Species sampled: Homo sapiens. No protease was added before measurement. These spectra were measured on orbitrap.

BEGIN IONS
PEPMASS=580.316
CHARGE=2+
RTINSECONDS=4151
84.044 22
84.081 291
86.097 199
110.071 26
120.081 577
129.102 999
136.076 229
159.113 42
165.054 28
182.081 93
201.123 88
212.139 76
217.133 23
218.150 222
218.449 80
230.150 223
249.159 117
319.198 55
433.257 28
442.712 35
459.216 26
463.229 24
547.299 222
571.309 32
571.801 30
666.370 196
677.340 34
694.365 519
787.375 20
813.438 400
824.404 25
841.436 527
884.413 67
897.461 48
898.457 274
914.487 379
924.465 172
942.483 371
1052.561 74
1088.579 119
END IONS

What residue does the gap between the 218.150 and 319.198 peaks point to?
Gap of 101.048 observed, consistent with residue mass 101.048 for threonine (T).

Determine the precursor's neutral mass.
(m/z − 1.00728) × 2 = 1158.617 Da.

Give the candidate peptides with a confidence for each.
RYLNFFTKA (0.99)

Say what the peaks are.
imm K-NH3 84.081, imm L/I 86.097, imm F 120.081, imm Y 136.076, y2-NH3 201.123, TK-H2O internal 212.139, y2 218.150, TK internal 230.150, y3 319.198, b3 433.257, b7-NH3++ 463.229, b4 547.299, parent-H2O++ 571.309, parent-NH3++ 571.801, a5 666.370, b5-NH3 677.340, b5 694.365, a6 813.438, b6-NH3 824.404, b6 841.436, a7 914.487, b7-H2O 924.465, b7 942.483, b8-H2O 1052.561

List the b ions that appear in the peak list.
b3, b4, b5, b6 and b7.

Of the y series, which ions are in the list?
y2 and y3.

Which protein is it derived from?
Proliferating cell nuclear antigen (PCNA, P12004), residues 210 to 218.

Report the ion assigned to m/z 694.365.
The ion observed at m/z 694.365 is b5. It represents the first 5 residues (RYLNF), charge 1+.